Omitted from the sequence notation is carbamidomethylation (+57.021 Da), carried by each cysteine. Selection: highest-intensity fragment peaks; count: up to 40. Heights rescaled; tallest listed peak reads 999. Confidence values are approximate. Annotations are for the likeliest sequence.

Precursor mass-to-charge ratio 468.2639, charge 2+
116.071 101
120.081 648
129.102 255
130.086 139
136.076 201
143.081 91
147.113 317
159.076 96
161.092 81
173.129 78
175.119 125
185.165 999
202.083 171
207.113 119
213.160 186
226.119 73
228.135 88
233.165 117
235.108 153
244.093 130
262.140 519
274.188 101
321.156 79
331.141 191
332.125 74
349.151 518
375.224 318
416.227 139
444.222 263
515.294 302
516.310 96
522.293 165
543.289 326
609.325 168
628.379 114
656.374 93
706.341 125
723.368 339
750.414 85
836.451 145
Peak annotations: 147.113: y1+ +K, 262.140: y2+ +D, 375.224: y3+ +I, 522.293: y4+ +F, 609.325: y5+ +S, 723.368: y6+ +N, 836.451: y7+ +L, 213.160: b2+ +VL, 129.102: y1-H2O+, 130.086: y1-NH3+, 706.341: y6-NH3+, 543.289: b5-H2O+, 656.374: b6-H2O+, 185.165: a2+, 202.083: internal NS, 207.113: internal SF-CO, 228.135: internal LN, 235.108: internal SF, 331.141: internal NSF-H2O, 349.151: internal NSF, 120.081: imm. F
Top hit: VLNSFIDK - secure
PTMs: none
Molecular formula: C43H70N10O13
Calculated mass: 934.5124 Da
Share of listed intensity explained: 72%
Bond coverage: 7 of 7
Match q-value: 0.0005
Protein match: Lipoprotein (HMPREF0397_1581, D5REE6)
Residues: 87-94
Taxon: Fusobacterium nucleatum
Order not fixed by the main ion series: none

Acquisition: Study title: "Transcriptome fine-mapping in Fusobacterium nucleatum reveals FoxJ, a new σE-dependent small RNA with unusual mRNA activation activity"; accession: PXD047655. The sample was sourced from Fusobacterium nucleatum subsp. nucleatum ATCC 23726. Sample conditions: strain: ATCC 23726; material: cells; genome: NZ_CP028109.1. Peptides were generated by digestion with trypsin. Instrument: Orbitrap Fusion; fragmentation: HCD.